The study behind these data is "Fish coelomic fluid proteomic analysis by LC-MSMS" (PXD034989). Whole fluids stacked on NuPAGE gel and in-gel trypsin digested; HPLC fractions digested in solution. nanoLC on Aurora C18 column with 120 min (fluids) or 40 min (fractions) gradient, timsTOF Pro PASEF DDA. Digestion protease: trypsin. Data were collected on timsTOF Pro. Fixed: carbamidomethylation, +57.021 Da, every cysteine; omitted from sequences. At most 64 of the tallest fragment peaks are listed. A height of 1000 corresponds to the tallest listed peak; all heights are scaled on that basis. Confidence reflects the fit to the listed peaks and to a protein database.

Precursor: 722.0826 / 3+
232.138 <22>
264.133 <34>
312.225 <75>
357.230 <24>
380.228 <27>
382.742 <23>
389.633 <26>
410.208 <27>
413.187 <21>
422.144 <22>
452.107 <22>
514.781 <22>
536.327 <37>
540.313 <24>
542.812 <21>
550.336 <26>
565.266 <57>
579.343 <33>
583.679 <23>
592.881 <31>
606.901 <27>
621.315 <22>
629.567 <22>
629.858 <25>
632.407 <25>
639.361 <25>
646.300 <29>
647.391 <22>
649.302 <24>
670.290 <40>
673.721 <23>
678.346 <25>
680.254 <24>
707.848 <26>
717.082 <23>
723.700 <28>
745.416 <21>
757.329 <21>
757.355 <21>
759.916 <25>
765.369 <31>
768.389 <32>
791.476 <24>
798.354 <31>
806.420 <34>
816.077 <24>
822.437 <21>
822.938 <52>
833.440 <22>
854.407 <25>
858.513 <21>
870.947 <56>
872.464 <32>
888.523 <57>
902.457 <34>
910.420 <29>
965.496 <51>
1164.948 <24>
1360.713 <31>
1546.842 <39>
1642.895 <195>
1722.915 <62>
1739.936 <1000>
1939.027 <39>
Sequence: VLVLPPGKPAVQLSSLTMEGK (prob. 90%)
Modified residues: none; Chemical formula: C98H170N24O28S; Monoisotopic mass: 2163.2337 Da; Precursor mass error: -3.6 ppm; Backbone bonds with an ion: 8 of 20; Observed mass: 2163.226 Da; Order not shown by the fragments: V1-V3, P6-K8, P9-Q12, L13-S14, T17-K21
Fragment assignments:
1739.936	y17
1642.895	y16
312.225	b3
1722.915	y17-NH3
565.266	y5
965.496	y9
765.369	y7
1360.713	y13
380.228	int. PPGK
550.336	int. PGKPAV
678.346	y6
791.476	b16-H2O²⁺